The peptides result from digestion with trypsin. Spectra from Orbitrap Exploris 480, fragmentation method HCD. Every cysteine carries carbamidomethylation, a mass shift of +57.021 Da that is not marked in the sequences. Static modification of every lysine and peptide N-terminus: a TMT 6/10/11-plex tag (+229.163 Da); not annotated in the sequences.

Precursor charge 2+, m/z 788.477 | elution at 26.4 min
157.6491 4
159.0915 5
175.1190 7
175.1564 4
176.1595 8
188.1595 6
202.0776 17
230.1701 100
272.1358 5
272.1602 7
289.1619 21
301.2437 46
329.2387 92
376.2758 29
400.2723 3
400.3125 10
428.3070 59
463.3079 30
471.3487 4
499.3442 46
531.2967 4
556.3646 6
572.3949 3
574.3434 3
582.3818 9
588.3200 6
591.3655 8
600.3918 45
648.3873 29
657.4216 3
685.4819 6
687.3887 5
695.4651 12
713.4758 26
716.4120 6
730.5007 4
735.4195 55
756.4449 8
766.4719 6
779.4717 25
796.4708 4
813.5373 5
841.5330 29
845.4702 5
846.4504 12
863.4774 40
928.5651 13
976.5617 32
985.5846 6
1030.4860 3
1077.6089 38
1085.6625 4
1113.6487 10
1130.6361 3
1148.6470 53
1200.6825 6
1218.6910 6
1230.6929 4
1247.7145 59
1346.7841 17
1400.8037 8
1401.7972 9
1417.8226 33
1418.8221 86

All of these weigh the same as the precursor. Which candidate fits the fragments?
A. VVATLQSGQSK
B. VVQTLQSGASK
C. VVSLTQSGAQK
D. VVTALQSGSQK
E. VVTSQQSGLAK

Answer A: VVATLQSGQSK.

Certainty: almost certain, 99%
Labelled peaks: 230.1701 -> whole tag, 272.1602 -> int(VAT), 301.2437 -> a1, 329.2387 -> b1, 376.2758 -> y1, 400.3125 -> a2, 428.3070 -> b2, 463.3079 -> y2, 471.3487 -> a3, 499.3442 -> b3, 572.3949 -> a4, 574.3434 -> y3-NH3, 582.3818 -> b4-H2O, 591.3655 -> y3, 600.3918 -> b4, 648.3873 -> y4, 685.4819 -> a5, 695.4651 -> b5-H2O, 713.4758 -> b5, 735.4195 -> y5, 779.4717 -> p-H2O++, 813.5373 -> a6, 841.5330 -> b6, 845.4702 -> y6-H2O, 846.4504 -> y6-NH3, 863.4774 -> y6, 928.5651 -> b7, 976.5617 -> y7, 985.5846 -> b8, 1077.6089 -> y8, 1113.6487 -> b9, 1130.6361 -> y9-H2O, 1148.6470 -> y9, 1200.6825 -> b10, 1230.6929 -> y10-NH3, 1247.7145 -> y10